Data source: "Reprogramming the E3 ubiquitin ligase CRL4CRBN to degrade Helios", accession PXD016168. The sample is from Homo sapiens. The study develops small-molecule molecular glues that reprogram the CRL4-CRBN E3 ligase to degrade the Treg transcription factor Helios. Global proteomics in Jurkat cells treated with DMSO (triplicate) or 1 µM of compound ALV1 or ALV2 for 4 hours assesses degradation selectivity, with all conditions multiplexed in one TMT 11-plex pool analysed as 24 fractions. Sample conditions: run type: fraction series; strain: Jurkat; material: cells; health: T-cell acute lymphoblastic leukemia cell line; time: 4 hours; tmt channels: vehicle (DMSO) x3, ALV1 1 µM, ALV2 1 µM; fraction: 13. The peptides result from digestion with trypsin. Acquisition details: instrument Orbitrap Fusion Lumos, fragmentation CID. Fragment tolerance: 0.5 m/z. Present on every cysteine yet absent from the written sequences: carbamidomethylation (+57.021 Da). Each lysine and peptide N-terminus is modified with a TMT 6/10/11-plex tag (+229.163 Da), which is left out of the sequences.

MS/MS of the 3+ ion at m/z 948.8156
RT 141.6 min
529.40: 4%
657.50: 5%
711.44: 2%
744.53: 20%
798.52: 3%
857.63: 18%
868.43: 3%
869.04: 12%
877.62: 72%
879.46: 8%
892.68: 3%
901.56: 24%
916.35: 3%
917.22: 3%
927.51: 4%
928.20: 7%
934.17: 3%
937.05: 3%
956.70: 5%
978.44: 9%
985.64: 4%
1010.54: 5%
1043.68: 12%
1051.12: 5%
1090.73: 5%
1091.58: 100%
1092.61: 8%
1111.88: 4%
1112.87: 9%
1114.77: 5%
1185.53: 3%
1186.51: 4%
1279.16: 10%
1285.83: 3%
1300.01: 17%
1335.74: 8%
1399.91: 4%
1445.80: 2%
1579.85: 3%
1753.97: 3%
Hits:
1. NFDENEIPQENGNASVISQQIIR (confidence 0.99)
Elemental formula: C118[13C]4H195N34[15N]O43
Calculated mass: 2843.4253 Da
Precursor error: -0.1 ppm
Bonds covered: 13 of 22
Source protein: Vasculin (GPBP1, Q86WP2)
Protein's organism: Homo sapiens
Precursor neutral mass: 2843.425 Da
Residues the ladder does not order: N1-E6, P8-E10, G12-N13, Q20-I21
Peak annotations: y(4) 529.40, y(5) +Q 657.50, y(6) +S 744.53, y(7) +I 857.63, y(8) +V 956.70, y(9) +S 1043.68, y(10) +A 1114.77, y(12) +GN 1285.83, y(13) +N 1399.91, y(16) +PQE 1753.97, y(16)^2+ 877.62, y(17)^2+ +I 934.17, b(6) 978.44, b(7) +I 1091.58, b(10) +PQE 1445.80, b(14)^2+ 901.56, b(17)^2+ +SVI 1051.12, b(21)^2+ 1279.16, b(22)^2+ +I 1335.74, b(14)-18^2+ 892.68, b(16)-18^2+ 985.64, b(7) isotope 1092.61